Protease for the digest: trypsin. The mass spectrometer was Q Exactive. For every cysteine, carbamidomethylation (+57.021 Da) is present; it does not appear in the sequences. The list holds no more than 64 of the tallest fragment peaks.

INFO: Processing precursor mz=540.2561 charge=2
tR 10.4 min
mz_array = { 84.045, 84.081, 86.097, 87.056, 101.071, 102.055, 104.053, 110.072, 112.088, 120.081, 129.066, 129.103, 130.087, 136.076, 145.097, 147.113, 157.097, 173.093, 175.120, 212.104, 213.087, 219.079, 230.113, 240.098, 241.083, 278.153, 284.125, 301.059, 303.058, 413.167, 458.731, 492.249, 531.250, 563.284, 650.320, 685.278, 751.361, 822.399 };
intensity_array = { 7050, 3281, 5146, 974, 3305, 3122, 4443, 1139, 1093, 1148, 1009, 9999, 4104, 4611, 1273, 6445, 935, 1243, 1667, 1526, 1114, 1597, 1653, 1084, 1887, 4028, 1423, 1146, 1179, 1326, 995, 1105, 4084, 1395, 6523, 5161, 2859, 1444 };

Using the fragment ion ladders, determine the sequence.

The neutral mass calculated from the precursor m/z 540.2561 and charge 2+ is 1078.498 Da.

We read the y series from the C-terminus, starting from water plus a proton (19.018):
y1 147.113: +128.095 = K
y2 278.153: +131.040 = M
y4 492.249: +214.096 = a gap (could be D + V, in either order)
y5 563.284: +71.035 = A
y6 650.320: +87.036 = S
y7 751.361: +101.041 = T
y8 822.399: +71.038 = A
Beyond the last y ion, up to the whole peptide (MH+): 257.11 = a gap (could be A + W, or E + Q, in either order)

Together the steps give {257.11}ATSA{214.096}MK, with each open stretch written as its mass.

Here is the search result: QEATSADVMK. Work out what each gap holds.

257.11 Da is QE, whose residues add up to 257.101.
214.096 Da is DV, whose residues add up to 214.095.
Peptide mass: 1078.496 Da (calculated).

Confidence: almost certain, 99%
Peak assignments: y1 = 147.113; y2 = 278.153; y4 = 492.249; y5 = 563.284; y6 = 650.320; y7 = 751.361; y8 = 822.399; y1-H2O = 129.103; y1-NH3 = 130.087; b2-H2O = 240.098; b2-NH3 = 241.083; b4-NH3 = 413.167; b7-H2O = 685.278; a1 = 101.071; a2 = 230.113; precursor-H2O^2 = 531.250; int AT-CO = 145.097; int AT = 173.093; immonium E-H2O = 84.045; immonium K-NH3 = 84.081; immonium E = 102.055; immonium M = 104.053